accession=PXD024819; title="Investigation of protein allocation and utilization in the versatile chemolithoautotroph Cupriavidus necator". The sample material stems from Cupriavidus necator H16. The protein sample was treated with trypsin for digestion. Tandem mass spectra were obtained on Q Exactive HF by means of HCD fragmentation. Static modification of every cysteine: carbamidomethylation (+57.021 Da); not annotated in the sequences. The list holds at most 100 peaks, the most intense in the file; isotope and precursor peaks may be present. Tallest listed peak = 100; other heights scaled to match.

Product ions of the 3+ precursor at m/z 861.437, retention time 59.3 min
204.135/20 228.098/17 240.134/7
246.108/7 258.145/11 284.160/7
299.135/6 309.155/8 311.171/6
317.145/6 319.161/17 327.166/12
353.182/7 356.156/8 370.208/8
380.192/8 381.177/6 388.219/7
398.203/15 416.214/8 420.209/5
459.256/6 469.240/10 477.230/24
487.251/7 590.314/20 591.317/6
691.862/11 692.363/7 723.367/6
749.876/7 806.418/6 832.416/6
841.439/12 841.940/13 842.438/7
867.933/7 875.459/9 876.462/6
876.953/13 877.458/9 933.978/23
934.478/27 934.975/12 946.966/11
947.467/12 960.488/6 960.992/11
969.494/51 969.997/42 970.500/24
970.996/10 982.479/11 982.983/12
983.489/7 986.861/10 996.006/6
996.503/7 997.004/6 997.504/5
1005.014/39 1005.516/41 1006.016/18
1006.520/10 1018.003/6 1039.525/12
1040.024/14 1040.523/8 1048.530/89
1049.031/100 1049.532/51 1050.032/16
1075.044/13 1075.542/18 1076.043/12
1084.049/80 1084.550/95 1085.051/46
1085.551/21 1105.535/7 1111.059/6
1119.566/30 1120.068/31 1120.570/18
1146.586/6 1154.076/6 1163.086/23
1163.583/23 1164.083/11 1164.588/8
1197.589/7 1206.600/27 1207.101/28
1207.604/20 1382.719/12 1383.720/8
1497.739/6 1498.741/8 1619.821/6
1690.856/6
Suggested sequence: GLSSAASAANAAIDHVRDWVLGTN[+0.9840]GK, probability 99%
Formula: C110H176N34O38 | Theoretical neutral mass: 2581.2885 Da | Backbone bonds with an ion: 19 of 25 | Source protein: Malate dehydrogenase (mdh, Q0K8F5) | Protein positions: 236-261
What each peak is:
- y20++ 13C, 1049.031
- y21++ 13C, 1084.550
- y20++, 1048.530
- y21++, 1084.049
- y18++, 969.494
- y20++ 13C2, 1049.532
- y21++ 13C2, 1085.051
- y18++ 13C, 969.997
- y19++ 13C, 1005.516
- y19++, 1005.014
- y22++ 13C, 1120.068
- y22++, 1119.566
- y24++ 13C, 1207.101
- y17++ 13C, 934.478
- y24++, 1206.600
- y18++ 13C2, 970.500
- y5, 477.230
- y17++, 933.978
- y23++, 1163.086
- y23++ 13C, 1163.583
- y21++ 13C3, 1085.551
- y2, 204.135
- y24++ 13C2, 1207.604
- y6, 590.314
- y19++ 13C2, 1006.016
- y21-H2O++ 13C, 1075.542
- y22++ 13C2, 1120.570
- int(SSA-H2O), 228.098
- y3, 319.161
- y20++ 13C3, 1050.032
- b5-H2O, 398.203
- y20-H2O++ 13C, 1040.024
- y21-H2O++, 1075.044
- y16++, 876.953
- y15++ 13C, 841.940
- y20-H2O++, 1039.525
- y15++, 841.439
- y21-H2O++ 13C2, 1076.043
- y12, 1382.719
- y17++ 13C2, 934.975
- b4-H2O, 327.166
- y18-H2O++ 13C, 960.992
- b3, 258.145
- y23++ 13C2, 1164.083
- y12++, 691.862
- y19++ 13C3, 1006.520
- b6-H2O, 469.240
- y18++ 13C3, 970.996
- y8, 875.459
- y16++ 13C, 877.458
- b5, 416.214
- y23++ 13C3, 1164.588
- y12 13C, 1383.720
- y13 13C, 1498.741
- int(NAAI), 370.208
- y20-H2O++ 13C2, 1040.523
- b3-H2O, 240.134
- y12++ 13C, 692.363
- y19-H2O++ 13C, 996.503
- a5, 388.219
- int(SSA), 246.108
- y15++ 13C2, 842.438
- y24-H2O++, 1197.589
- b6, 487.251
- y18-H2O++, 960.488
- y13, 1497.739
- y22-NH3++, 1111.059
- y6 13C, 591.317
- y19-H2O++, 996.006
- y19-H2O++ 13C2, 997.004
- y10, 1146.586
- a6, 459.256
- int(SSAA), 317.145
- y8 13C, 876.462
- y23-H2O++, 1154.076
- y4, 420.209
- y19-H2O++ 13C3, 997.504